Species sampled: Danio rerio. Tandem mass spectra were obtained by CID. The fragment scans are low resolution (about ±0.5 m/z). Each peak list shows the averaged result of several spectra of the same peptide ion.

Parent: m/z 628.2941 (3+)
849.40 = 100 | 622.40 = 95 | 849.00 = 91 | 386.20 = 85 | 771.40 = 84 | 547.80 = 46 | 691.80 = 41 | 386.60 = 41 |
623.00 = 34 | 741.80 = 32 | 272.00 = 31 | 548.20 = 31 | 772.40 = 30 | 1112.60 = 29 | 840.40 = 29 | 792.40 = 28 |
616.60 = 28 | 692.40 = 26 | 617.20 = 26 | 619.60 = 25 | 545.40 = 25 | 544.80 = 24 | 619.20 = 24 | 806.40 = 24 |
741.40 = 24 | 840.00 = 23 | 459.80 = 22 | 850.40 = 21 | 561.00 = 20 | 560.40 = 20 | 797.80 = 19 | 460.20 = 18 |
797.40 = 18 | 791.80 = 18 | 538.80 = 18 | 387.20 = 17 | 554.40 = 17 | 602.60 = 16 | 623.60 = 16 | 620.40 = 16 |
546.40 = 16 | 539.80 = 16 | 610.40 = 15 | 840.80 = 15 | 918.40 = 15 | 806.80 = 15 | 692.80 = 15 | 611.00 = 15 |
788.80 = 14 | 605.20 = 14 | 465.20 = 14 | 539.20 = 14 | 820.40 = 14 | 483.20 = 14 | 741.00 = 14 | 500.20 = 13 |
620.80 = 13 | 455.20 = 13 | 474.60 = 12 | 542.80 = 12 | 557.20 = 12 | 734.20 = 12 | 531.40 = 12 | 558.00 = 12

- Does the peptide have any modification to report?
  Modifications to report: none.

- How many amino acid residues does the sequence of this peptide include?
  Peptide length = 18 residues.

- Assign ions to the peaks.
  272.00 [y2 +PR], 545.40 [y5 +GSE], 771.40 [y7 +PE], 386.60 [y7(2+)], 918.40 [y8 +F], 691.80 [y12(2+)], 741.40 [y13(2+) +V], 791.80 [y14(2+) +T], 820.40 [y15(2+) +G], 849.40 [y16(2+) +G], 1112.60 [b11], 605.20 [b12(2+) +P], 806.40 [b16(2+)], 483.20 [b10(2+) or b6-H2O], 622.40 [precursor-H2O(3+)], 772.40 [y7 13C]

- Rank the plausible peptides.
  1) GEGGTVNNHVFPEGSEPR [0.99]

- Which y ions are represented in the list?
  y2, y5, y7, y8, y12, y13, y14, y15 and y16.

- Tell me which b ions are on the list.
  b11, b12 and b16.